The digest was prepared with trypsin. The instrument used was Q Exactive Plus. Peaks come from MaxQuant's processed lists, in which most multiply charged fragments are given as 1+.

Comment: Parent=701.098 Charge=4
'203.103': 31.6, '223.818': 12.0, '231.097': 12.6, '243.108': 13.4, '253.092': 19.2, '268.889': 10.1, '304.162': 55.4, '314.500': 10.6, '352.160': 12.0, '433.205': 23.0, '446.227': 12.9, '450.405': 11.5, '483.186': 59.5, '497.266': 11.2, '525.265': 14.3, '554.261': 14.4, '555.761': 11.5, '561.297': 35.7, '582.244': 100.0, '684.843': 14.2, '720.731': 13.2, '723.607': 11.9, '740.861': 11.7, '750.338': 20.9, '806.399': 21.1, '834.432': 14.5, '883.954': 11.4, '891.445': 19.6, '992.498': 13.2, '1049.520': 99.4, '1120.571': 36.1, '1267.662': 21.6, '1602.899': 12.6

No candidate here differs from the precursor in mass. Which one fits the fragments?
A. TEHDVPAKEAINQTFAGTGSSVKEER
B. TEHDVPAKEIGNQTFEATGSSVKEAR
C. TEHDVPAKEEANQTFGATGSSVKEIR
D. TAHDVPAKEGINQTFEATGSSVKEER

A

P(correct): 0.99
What each peak is:
203.103 → a2
231.097 → b2
243.108 → NQ internal
253.092 → HD internal
304.162 → y2
352.160 → HDV internal
433.205 → y3
446.227 → y8^2+
483.186 → b4
525.265 → y10^2+
561.297 → y4
582.244 → b5
684.843 → y13^2+
750.338 → b7
834.432 → y7
891.445 → y8
992.498 → y9
1049.520 → y10
1120.571 → y11